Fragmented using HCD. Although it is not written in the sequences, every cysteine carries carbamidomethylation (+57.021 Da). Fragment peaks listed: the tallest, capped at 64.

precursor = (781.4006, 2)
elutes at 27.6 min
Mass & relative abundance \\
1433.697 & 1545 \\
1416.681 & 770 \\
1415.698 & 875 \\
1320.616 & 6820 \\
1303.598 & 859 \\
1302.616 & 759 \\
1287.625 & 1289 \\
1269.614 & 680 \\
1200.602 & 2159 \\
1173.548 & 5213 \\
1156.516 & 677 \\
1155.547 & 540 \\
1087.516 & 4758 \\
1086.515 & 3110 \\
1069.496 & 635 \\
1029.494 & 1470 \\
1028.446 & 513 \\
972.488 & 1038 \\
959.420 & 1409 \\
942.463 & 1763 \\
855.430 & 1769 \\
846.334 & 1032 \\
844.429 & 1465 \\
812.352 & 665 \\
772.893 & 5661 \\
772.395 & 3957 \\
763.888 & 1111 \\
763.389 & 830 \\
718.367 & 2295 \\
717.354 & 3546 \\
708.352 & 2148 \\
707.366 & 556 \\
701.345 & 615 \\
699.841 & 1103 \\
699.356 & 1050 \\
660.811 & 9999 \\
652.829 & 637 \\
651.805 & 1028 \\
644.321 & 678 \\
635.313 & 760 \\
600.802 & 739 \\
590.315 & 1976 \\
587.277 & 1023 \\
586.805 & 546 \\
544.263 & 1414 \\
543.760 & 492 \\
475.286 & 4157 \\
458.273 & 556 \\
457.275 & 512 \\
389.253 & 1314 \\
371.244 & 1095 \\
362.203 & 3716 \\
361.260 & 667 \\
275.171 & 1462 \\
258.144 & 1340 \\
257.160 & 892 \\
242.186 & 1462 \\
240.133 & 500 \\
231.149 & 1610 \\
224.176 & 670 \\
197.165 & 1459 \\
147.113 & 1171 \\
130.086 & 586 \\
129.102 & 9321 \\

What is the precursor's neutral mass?
Applying (m/z − 1.00728) × 2 yields 1560.787 Da.

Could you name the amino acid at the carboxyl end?
Lysine, K.

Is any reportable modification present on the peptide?
None to report.

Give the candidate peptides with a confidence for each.
- KIFSGSSHQDLSQK - 99%

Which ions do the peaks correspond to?
y1 +K 147.113
y2 +Q 275.171
y3 +S 362.203
y4 +L 475.286
y5 +D 590.315
y6 +Q 718.367
y7 +H 855.430
y8 +S 942.463
y9 +S 1029.494
y10 +G 1086.515
y10²⁺ 543.760
y11 +S 1173.548
y11²⁺ 587.277
y12 +F 1320.616
y12²⁺ 660.811
y13 +I 1433.697
y13²⁺ 717.354
b2 +KI 242.186
b3 +F 389.253
b7 707.366
b8 +H 844.429
b9 +Q 972.488
b10 +D 1087.516
b10²⁺ 544.263
b11 +L 1200.602
b11²⁺ 600.802
b12 +S 1287.625
b12²⁺ 644.321
b13 +Q 1415.698
b13²⁺ 708.352
y1-H2O 129.102
y1-NH3 130.086
y2-H2O 257.160
y2-NH3 258.144
y4-H2O 457.275
y6-NH3 701.345
y11-H2O 1155.547
y11-NH3 1156.516
y12-H2O 1302.616
y12-NH3 1303.598
y12-H2O²⁺ 651.805
y13-NH3 1416.681
b2-H2O 224.176
b3-H2O 371.244
b4-H2O 458.273
b10-H2O 1069.496
b12-H2O 1269.614
b12-H2O²⁺ 635.313
b13-NH3²⁺ 699.841
a3 361.260
p-H2O²⁺ 772.395
p-NH3²⁺ 772.893